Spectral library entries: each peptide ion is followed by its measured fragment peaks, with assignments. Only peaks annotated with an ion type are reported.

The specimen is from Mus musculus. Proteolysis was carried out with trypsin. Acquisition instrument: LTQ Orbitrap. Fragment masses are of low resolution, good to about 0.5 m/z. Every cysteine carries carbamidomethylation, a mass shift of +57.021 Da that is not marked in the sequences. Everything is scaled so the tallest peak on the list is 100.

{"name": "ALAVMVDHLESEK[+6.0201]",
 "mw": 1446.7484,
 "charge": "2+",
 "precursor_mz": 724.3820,
 "Mz": [256.26, 369.33, 486.32, 547.34, 585.32, 596.92, 611.39, 689.09, 715.09, 748.48, 837.43, 863.65, 950.64, 1079.62, 1093.66, 1192.73, 1295.68],
 "I": [19, 24, 24, 33, 16, 53, 15, 18, 86, 50, 23, 71, 18, 42, 100, 24, 24],
 "ion": ["b3", "y3", "b5", "y9(2+)", "b6", "y10(2+)", "y5", "y12(2+)", "precursor-H2O(2+)", "y6", "b8", "y7", "b9", "b10", "y9", "y10", "b12"]}
Reliability: 0.99

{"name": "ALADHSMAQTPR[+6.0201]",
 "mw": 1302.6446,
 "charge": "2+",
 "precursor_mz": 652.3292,
 "Mz": [278.25, 379.27, 458.22, 467.29, 507.42, 508.27, 515.80, 524.84, 560.39, 578.35, 595.25, 643.17, 709.35, 796.34, 933.41, 1048.45],
 "I": [6, 7, 13, 24, 19, 14, 7, 8, 26, 18, 11, 100, 20, 42, 15, 5],
 "ion": ["y2", "y3", "y8-H2O(2+)", "y8(2+)", "y4", "b5", "y9-H2O(2+)", "y9(2+)", "y10(2+) or y5-H2O", "y5", "b6", "precursor-H2O(2+)", "y6", "y7", "y8", "y9"]}
Reliability: 0.99

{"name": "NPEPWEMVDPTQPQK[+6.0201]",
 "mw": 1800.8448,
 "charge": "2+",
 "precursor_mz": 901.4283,
 "Mz": [323.29, 341.24, 378.32, 704.52, 705.43, 731.61, 736.29, 753.34, 796.06, 819.41, 820.53, 844.73, 867.35, 884.46, 966.39, 983.54, 984.40, 1049.49, 1050.51, 1098.46, 1099.55, 1178.64, 1407.60, 1424.66, 1425.73, 1461.82, 1462.89, 1590.80],
 "I": [9, 13, 35, 89, 17, 56, 13, 9, 14, 50, 13, 45, 9, 43, 13, 15, 11, 30, 13, 54, 27, 10, 12, 29, 18, 100, 82, 7],
 "ion": ["b3-H2O", "b3", "y3", "y6", "y6 13C", "y12(2+)", "b6-NH3", "b6", "y13(2+)", "y7", "y7 13C", "y14(2+)", "b7-NH3", "b7", "b8-NH3", "b8", "b8 13C", "y9", "y9 13C", "b9", "b9 13C", "y10", "b12-NH3", "b12", "b12 13C", "y12", "y12 13C", "y13"]}
Reliability: 0.99